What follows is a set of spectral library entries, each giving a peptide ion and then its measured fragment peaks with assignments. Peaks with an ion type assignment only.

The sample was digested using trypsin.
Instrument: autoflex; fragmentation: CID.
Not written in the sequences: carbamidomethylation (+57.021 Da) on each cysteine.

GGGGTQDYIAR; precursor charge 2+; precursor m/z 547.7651
246.155(18) [y2]
312.132(11) [b5-H2O]
330.142(11) [b5]
359.241(17) [y3]
440.187(5) [b6-H2O]
441.171(4) [b6-NH3]
458.204(7) [b6]
490.742(3) [y9++]
522.305(39) [y4]
555.208(6) [b7-H2O]
573.225(6) [b7]
637.330(100) [y5]
718.278(12) [b8-H2O]
736.285(5) [b8]
748.361(25) [y6-NH3]
765.387(97) [y6]
831.366(7) [b9-H2O]
848.423(5) [y7-H2O]
866.435(44) [y7]
905.448(28) [y8-H2O]
923.455(23) [y8]
962.466(27) [y9-H2O]
980.474(12) [y9]
1019.495(14) [y10-H2O]
1037.516(7) [y10]
1094.513(29) [precursor]
Chance of being right: 0.99

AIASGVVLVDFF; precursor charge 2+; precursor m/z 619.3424
235.108(21) [DF-CO internal]
263.102(19) [DF internal]
313.159(22) [y2]
382.202(10) [b5-H2O]
428.186(18) [y3]
471.295(18) [a6]
481.275(13) [b6-H2O]
499.287(70) [b6]
509.244(8) [y4-H2O]
527.249(13) [y4]
570.359(12) [a7]
598.356(100) [b7]
683.448(32) [a8]
711.435(68) [b8]
721.392(10) [y6-H2O]
810.509(57) [b9]
925.541(96) [b10]
1053.556(14) [y10]
Chance of being right: 0.99